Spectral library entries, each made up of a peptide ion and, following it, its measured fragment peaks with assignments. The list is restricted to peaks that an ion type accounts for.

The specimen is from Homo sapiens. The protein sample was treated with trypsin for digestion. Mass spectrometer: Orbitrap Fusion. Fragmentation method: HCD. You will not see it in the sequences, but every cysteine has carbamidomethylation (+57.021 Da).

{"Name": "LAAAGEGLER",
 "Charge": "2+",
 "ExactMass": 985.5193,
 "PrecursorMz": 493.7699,
 "data": [[84.045, 8, "imm. E-H2O"], [86.097, 100, "imm. L/I"], [102.056, 7, "imm. E"], [112.088, 7, "imm. R-NH3"], [157.134, 22, "a2"], [158.093, 5, "y1-NH3"], [175.120, 32, "y1"], [185.129, 28, "b2"], [256.167, 11, "b3"], [456.259, 18, "y4-H2O"], [474.271, 8, "y4"], [660.335, 23, "y6"], [731.374, 19, "y7"], [802.408, 33, "y8"], [873.445, 12, "y9"]]}
ID confidence: 99%